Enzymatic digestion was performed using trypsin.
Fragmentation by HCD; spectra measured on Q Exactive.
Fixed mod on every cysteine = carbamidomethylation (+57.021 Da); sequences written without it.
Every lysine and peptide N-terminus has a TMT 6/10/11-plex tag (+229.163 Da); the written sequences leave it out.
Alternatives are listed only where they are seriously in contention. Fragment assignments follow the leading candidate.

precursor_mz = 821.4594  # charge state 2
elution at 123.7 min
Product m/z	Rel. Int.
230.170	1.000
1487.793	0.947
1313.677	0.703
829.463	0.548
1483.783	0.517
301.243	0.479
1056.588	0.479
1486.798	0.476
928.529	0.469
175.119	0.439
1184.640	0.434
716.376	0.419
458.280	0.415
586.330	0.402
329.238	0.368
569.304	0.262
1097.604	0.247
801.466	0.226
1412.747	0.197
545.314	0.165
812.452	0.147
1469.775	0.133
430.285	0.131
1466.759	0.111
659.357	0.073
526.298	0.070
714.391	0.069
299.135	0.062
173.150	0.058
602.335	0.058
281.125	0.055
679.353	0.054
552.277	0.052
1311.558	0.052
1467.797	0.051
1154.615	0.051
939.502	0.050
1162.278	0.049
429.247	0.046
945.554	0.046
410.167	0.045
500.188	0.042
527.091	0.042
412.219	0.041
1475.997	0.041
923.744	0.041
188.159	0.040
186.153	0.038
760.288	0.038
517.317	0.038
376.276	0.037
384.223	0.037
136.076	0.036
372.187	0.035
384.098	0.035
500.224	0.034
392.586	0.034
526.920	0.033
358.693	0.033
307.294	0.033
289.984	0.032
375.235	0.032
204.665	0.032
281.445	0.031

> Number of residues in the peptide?
It has 15 residues.

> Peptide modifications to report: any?
None to report.

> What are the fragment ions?
m/z 230.170: intact tag
m/z 1313.677: y14
m/z 829.463: b7
m/z 301.243: a1
m/z 1056.588: b9
m/z 928.529: b8
m/z 175.119: y1
m/z 1184.640: y13
m/z 716.376: b6
m/z 458.280: b2
m/z 586.330: y6
m/z 329.238: b1
m/z 569.304: y6-17
m/z 1097.604: y12
m/z 801.466: a7
m/z 545.314: b3
m/z 812.452: p-18^2
m/z 430.285: a2
m/z 659.357: b5
m/z 714.391: y7
m/z 299.135: int. PGGS
m/z 602.335: b4
m/z 1467.797: b14
m/z 412.219: int. PGGSL
m/z 517.317: a3
m/z 375.235: y3

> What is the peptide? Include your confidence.
VESGGGLVQPGGSLR (0.99)

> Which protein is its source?
Immunoglobulin heavy variable 3-64D (IGHV3-64D, A0A0J9YX35), residues 24 to 38 (other genes whose proteins hold it: 8).